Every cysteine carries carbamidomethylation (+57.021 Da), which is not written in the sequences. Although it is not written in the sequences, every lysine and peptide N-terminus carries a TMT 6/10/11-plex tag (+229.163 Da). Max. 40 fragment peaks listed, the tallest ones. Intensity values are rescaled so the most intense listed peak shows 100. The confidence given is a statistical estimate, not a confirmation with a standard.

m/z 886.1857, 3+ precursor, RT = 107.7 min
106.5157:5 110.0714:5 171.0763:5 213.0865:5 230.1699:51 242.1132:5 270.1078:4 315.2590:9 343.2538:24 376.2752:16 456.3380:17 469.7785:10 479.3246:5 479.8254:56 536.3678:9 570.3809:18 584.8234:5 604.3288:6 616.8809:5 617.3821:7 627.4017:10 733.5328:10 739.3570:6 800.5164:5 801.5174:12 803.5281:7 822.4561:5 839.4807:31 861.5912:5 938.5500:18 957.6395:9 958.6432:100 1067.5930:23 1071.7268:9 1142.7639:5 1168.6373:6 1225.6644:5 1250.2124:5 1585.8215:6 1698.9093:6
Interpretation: LLNGPDVETGTSTAIPQKK
Confidence in the match: 0.99
Mods: only the fixed ones
Error: -2.4 ppm
Share of listed intensity explained: 81%
Source protein: Putative divalent cation/proton antiporter TMEM165 (Tmem165, P52875)
Position in protein: 209-227
Organism: Mus musculus
Precursor neutral mass: 2655.535 Da
Residues whose order the peaks leave open: P5-D6, T11-T13
Peak assignments: internal-PD (213.0865), tag ion (230.1699), internal-GPD (270.1078), a(1) (315.2590), b(1) (343.2538), y(1) (376.2752), b(2) (456.3380), y(4)(2+) (479.8254), y(5)(2+) (536.3678), b(3) (570.3809), b(4) (627.4017), y(2) (733.5328), b(6)-NH3 (822.4561), b(6) (839.4807), y(3) (861.5912), b(7) (938.5500), y(4) (958.6432), b(8) (1067.5930), y(5) (1071.7268), y(6) (1142.7639), b(9) (1168.6373), b(10) (1225.6644), b(14) (1585.8215), b(15) (1698.9093)

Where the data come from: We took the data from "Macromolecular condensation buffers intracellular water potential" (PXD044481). This one is from Mus musculus. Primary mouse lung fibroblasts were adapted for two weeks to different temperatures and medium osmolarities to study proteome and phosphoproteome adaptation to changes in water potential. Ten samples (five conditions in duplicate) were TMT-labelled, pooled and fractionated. Recorded for this sample: material: primary lung fibroblasts; tmt channels: control, hypoosmotic, hyperosmotic, low temperature, high temperature (duplicates) mixed in one run. Protein cleavage by trypsin. Fragment spectra were generated by HCD and measured on Q Exactive.